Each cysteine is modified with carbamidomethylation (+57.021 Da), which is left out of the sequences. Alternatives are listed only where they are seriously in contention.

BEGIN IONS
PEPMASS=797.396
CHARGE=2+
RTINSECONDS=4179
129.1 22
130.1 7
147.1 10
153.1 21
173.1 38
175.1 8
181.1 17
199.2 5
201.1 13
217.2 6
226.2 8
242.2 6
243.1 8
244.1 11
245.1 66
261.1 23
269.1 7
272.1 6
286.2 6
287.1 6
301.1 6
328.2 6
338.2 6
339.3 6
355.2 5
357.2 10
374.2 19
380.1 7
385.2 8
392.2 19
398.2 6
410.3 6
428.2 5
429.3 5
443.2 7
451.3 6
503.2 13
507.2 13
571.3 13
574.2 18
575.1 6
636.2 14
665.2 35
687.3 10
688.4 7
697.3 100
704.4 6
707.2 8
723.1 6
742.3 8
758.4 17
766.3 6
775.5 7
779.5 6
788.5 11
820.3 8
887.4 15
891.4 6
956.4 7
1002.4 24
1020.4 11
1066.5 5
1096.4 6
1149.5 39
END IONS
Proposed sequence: TVPM[Oxidation]FN[Deamidated]EALAELNK (prob. 99%)
PTMs: oxidation on M4 and deamidation on N6; Chemical formula: C70H112N16O24S; Bond coverage: 11 of 13; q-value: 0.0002
Fragment ions:
| m/z | ion |
|---|---|
| 129.1 | y1-H2O |
| 147.1 | y1 |
| 173.1 | a2 |
| 201.1 | b2 |
| 243.1 | y2-H2O |
| 244.1 | y2-NH3 |
| 261.1 | y2 |
| 357.2 | y3-NH3 |
| 374.2 | y3 |
| 503.2 | y4 |
| 574.2 | y5 or b5-H2O |
| 687.3 | y6 |
| 697.3 | y12²⁺ |
| 707.2 | b6 |
| 758.4 | y7 |
| 788.5 | p-H2O²⁺ |
| 887.4 | y8 |
| 1002.4 | y9 |
| 1020.4 | b9 |
| 1149.5 | y10 |

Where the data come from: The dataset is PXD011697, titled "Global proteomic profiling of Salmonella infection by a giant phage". This sample is of Salmonella phage SPN3US origin. The sample: material: cells; medium: M9CA medium with glucose. Digestion enzyme: trypsin. The mass spectrometer was Orbitrap Fusion Lumos. Fragment masses are of low resolution, good to about 0.5 m/z.